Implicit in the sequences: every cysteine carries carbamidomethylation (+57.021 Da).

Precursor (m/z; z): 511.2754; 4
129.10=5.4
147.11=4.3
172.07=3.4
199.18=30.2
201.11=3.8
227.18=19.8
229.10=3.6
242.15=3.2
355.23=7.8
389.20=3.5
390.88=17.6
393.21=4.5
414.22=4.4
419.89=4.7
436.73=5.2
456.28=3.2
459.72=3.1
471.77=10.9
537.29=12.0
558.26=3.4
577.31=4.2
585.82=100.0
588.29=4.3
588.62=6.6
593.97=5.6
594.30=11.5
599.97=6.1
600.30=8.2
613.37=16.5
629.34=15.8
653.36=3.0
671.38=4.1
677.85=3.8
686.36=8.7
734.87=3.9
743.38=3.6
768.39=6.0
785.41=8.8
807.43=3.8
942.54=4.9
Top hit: LLQTTNNSPMNSKPQQIK, very high, 99%
Modifications: none; Calculated mass: 2041.0626 Da; Precursor mass error: +4.8 ppm; Share of listed intensity explained: 81%; Species: Homo sapiens; Observed mass: 2041.072 Da; Order not fixed by the main ion series: N11-K13, P14-I17
Assignments: y1+ 147.11, y5+ 613.37, y8+ 942.54, y8++ 471.77, y9++ 537.29, y10++ 585.82, y10+++ 390.88, y11++ 629.34, y11+++ 419.89, y12++ 686.36, y13++ 743.38, b2+ 227.18, b3+ 355.23, b4+ 456.28, b6+ 671.38, b7+ 785.41, y1-H2O+ 129.10, y10-NH3++ 577.31, y12-NH3++ 677.85, y13-NH3++ 734.87, b6-H2O+ 653.36, b7-NH3+ 768.39, a2+ 199.18, int PM-CO 201.11, int PM 229.10, int LQ 242.15

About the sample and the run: Species: Homo sapiens. enzyme=trypsin. The fragments were produced by HCD.